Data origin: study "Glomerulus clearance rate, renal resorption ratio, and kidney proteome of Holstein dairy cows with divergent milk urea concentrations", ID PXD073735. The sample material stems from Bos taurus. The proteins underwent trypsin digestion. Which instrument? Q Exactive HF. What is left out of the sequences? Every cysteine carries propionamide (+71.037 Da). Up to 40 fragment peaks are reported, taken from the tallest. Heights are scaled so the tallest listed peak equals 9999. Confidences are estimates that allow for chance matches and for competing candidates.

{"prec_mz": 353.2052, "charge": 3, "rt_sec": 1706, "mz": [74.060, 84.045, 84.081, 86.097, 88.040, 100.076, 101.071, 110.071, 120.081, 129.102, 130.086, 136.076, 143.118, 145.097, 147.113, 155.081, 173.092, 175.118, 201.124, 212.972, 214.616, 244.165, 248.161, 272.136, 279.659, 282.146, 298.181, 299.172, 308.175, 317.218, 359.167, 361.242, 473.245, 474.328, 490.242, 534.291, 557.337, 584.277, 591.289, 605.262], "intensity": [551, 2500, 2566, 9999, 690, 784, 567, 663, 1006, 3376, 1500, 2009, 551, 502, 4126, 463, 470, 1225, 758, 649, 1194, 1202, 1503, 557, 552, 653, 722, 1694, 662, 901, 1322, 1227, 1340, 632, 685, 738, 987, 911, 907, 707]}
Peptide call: DRSPQILTK
Confidence in the match: 99%
Could also be: none found
Calculated mass: 1056.5928 Da; Mass error: +1.0 ppm; Explained intensity: 59%; From protein: Damage-control phosphatase ARMT1 (ARMT1, A3KMX8); Position in protein: 23-31; Protein's organism: Bos taurus; Measured neutral mass: 1056.594 Da; Residues whose order the peaks leave open: D1-R2, P4-Q5
Ions assigned: 74.060 = y1^2+; 84.045 = immonium Q-17; 84.081 = immonium K-17; 86.097 = immonium L/I; 88.040 = a1; 101.071 = immonium Q; 129.102 = y1-18; 130.086 = y1-17; 147.113 = y1; 248.161 = y2; 272.136 = b2; 359.167 = b3; 361.242 = y3; 474.328 = y4; 584.277 = b5